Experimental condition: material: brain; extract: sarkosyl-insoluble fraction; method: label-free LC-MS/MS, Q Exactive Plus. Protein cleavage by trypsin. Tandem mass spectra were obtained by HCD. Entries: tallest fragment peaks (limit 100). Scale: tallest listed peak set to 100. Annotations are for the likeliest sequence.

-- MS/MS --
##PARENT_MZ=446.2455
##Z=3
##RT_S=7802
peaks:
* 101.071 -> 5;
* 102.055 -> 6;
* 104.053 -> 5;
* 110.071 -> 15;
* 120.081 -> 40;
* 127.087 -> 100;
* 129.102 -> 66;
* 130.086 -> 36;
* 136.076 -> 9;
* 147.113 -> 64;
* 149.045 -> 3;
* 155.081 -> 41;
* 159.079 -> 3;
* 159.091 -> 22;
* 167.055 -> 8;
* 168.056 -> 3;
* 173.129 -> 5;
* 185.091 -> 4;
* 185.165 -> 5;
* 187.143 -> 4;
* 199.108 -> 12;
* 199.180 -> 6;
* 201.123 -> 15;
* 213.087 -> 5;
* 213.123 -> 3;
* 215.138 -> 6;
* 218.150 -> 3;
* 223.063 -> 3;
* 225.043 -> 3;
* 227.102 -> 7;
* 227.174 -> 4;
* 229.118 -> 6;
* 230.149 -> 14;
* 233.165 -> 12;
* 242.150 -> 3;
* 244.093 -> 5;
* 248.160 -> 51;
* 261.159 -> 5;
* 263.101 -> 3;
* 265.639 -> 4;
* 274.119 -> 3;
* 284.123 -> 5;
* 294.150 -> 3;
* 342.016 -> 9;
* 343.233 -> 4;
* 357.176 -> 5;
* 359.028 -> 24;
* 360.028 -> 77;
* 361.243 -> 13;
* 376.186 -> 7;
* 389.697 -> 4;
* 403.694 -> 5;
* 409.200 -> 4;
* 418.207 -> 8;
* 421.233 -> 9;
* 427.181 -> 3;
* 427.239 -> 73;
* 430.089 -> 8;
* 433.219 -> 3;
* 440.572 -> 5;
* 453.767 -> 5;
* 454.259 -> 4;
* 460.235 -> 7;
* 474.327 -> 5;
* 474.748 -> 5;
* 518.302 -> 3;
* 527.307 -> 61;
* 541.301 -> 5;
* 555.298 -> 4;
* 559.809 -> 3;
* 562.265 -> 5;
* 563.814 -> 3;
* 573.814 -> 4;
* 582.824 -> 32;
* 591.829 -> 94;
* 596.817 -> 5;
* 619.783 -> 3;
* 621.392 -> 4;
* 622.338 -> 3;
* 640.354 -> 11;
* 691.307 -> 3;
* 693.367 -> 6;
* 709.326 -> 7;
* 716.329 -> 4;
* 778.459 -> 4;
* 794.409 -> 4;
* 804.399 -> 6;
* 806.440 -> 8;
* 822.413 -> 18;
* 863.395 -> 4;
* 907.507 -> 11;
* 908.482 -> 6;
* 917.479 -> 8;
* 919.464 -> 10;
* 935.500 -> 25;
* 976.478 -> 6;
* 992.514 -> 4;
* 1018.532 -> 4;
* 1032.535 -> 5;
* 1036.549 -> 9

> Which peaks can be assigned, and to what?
{"imm E": 102.06, "imm F": 120.08, "a2": 127.09, "y1-H2O": 129.10, "y1-NH3": 130.09, "y1": 147.11, "b2": 155.08, "internal-LT-CO": 187.14, "internal-PE-CO": 199.11, "internal-LL-CO": 199.18, "internal-LT": 215.14, "internal-PE": 227.10, "internal-LL": 227.17, "y2-H2O": 230.15, "internal-FL-CO": 233.17, "y2": 248.16, "internal-FL": 261.16, "b3": 284.12, "b5++": 294.15, "y3-H2O": 343.23, "y3": 361.24, "y10+++": 427.24, "internal-EFR": 433.22, "precursor-NH3+++": 440.57, "y4": 474.33, "y8-H2O++": 518.30, "y8++": 527.31, "y9-H2O++": 582.82, "y9++": 591.83, "y5": 621.39, "y10++": 640.35, "b6": 716.33, "b7": 863.40, "b8": 976.48}

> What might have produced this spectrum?
- GPEFREFLLTK (high, 99%)